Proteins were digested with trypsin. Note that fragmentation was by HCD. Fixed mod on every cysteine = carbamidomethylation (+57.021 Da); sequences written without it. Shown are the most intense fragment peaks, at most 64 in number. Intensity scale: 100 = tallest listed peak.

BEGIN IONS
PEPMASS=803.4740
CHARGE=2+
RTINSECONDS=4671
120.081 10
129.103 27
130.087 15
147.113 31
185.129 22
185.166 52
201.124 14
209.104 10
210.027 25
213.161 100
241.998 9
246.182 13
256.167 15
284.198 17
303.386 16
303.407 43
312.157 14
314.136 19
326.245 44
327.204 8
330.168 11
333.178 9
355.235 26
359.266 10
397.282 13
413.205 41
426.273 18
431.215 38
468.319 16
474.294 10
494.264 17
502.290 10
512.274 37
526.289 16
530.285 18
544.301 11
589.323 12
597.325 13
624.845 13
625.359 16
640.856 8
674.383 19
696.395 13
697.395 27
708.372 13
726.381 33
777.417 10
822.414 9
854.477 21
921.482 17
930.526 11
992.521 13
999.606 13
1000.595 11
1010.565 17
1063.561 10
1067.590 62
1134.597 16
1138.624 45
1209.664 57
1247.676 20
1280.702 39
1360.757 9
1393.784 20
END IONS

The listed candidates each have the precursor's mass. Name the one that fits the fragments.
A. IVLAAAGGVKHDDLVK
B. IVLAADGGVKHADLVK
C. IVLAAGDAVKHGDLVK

Which one? A, IVLAAAGGVKHDDLVK. Matched ions (b and y): 21 for A, 16 for B and 16 for C.

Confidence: 0.99
Annotated peaks: 129.103 [y(1)-H2O]; 130.087 [y(1)-NH3]; 147.113 [y(1)]; 185.129 [internal LA]; 185.166 [a(2)]; 213.161 [b(2)]; 246.182 [y(2)]; 256.167 [internal LAA]; 284.198 [internal VLA]; 326.245 [b(3)]; 327.204 [internal LAAA]; 355.235 [internal VLAA]; 359.266 [y(3)]; 397.282 [b(4)]; 468.319 [b(5)]; 474.294 [y(4)]; 589.323 [y(5)]; 640.856 [y(13)²⁺]; 697.395 [y(14)²⁺]; 708.372 [y(6)-H2O]; 726.381 [y(6)]; 854.477 [y(7)]; 999.606 [b(11)-H2O]; 1000.595 [b(11)-NH3]; 1010.565 [y(9)]; 1067.590 [y(10)]; 1138.624 [y(11)]; 1209.664 [y(12)]; 1247.676 [b(13)]; 1280.702 [y(13)]; 1360.757 [b(14)]; 1393.784 [y(14)]